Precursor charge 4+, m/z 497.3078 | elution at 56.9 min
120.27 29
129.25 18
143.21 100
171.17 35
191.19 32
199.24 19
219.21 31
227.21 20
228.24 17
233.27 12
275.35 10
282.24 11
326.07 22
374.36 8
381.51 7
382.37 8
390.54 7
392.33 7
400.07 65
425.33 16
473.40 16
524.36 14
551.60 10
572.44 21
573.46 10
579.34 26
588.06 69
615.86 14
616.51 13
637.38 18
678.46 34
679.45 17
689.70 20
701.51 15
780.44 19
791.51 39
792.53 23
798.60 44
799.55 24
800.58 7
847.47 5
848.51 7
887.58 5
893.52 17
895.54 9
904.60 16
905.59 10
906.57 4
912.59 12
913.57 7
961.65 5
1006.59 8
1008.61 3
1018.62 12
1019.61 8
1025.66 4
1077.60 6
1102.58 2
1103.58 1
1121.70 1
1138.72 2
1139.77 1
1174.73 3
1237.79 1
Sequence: AVASVAHLVILNPEVVVKK
P(correct): 99%
PTMs: none
Monoisotopic mass: 1985.2037 Da
Error: -0.8 ppm
Backbone bonds with an ion: 11 of 18
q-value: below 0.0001
From protein: Gem (Nuclear organelle) associated protein 4 (Gemin4, Q6P6L6)
Species: Mus musculus
Precursor neutral mass: 1985.202 Da
Peak identities: a2 = 143.21; b2 = 171.17; y2 = 275.35; y3 = 374.36; y7(2+) = 400.07; y4 = 473.40; y5 = 572.44; y5 13C = 573.46; y6 = 701.51; y14(2+) or y7-H2O = 780.44; y7 = 798.60; y7 13C = 799.55; b17-H2O(2+) = 847.47; b9 = 848.51; y8-NH3 = 895.54; y8 = 912.59; y8 13C = 913.57; b10 = 961.65; y9-NH3 = 1008.61; y9 = 1025.66; y10 = 1138.72; y10 13C = 1139.77; y11 = 1237.79

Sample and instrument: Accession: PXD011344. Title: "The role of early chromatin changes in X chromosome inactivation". Species: Mus musculus. Recorded for this sample: strain: TX1072 female embryonic stem cell line or derived clone; material: embryonic stem cell nuclear extract; extract: anti-FLAG immunoprecipitation, on-bead digest. Digestion enzyme: trypsin. Acquisition details: instrument Orbitrap Fusion, fragmentation HCD. Fragment m/z values are accurate only to about 0.5.